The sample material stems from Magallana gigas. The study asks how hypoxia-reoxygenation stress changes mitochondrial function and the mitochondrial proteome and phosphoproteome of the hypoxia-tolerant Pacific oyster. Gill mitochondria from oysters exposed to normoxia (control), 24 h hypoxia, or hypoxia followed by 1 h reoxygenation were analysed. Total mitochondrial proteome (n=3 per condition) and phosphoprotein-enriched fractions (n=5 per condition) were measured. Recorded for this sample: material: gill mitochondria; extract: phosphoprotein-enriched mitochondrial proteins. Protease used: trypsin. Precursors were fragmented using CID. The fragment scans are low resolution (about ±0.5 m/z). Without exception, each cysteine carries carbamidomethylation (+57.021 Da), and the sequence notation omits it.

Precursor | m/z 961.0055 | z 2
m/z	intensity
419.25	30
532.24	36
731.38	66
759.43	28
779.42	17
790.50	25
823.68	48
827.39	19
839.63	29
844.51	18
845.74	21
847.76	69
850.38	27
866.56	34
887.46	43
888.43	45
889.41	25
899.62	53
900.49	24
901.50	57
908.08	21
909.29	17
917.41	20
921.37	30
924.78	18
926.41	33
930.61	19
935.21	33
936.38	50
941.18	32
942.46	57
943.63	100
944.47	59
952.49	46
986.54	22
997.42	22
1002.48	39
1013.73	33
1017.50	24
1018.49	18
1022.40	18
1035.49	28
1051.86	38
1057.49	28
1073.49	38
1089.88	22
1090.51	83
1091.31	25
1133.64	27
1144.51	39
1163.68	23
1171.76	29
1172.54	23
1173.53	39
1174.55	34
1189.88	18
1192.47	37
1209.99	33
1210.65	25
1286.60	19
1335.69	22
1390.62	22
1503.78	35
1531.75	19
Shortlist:
#1 NLYGTSLDAVQQVINTGK (confidence 90%)
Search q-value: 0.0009
Peak identities:
m/z 419.25: y4
m/z 532.24: y5
m/z 731.38: b7-H2O
m/z 759.43: y7
m/z 847.76: y16++
m/z 887.46: y8
m/z 917.41: b9-H2O
m/z 986.54: y9
m/z 1017.50: b10-NH3
m/z 1018.49: b10-NH3 iso1
m/z 1057.49: y10